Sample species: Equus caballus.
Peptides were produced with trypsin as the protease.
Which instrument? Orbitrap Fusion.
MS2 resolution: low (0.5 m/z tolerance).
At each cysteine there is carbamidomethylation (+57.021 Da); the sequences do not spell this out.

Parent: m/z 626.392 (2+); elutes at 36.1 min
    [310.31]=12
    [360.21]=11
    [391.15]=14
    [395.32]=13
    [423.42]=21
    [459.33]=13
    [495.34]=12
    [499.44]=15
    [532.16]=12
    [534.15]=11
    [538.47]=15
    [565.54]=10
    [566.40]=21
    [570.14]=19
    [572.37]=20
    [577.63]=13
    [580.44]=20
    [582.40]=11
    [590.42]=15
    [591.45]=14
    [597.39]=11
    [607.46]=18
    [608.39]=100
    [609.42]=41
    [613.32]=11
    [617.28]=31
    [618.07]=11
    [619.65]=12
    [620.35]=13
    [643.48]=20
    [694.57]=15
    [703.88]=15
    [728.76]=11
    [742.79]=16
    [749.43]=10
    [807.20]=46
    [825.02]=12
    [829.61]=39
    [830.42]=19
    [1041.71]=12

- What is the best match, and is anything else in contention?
  LPLVSVALVQGR
ID confidence: 0.99

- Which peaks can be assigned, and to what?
  829.61 is y8, 617.28 is parent-H2O++, 423.42 is b4, 643.48 is y6, 572.37 is y5, 830.42 is y8 iso1, 570.14 is y11++, 395.32 is a4, 459.33 is y4, 1041.71 is y10, 360.21 is y3

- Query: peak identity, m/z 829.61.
  The peak at m/z 829.61 belongs to y8, i.e. the last 8 residues (SVALVQGR), charge 1+.

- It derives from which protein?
  Ethylmalonyl-CoA decarboxylase (ECHDC1, A0A3Q2ICQ1), residues 195 to 206 (shared; other genes: 2).

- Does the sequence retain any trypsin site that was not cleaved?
  The peptide contains none.

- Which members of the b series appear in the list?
  b4.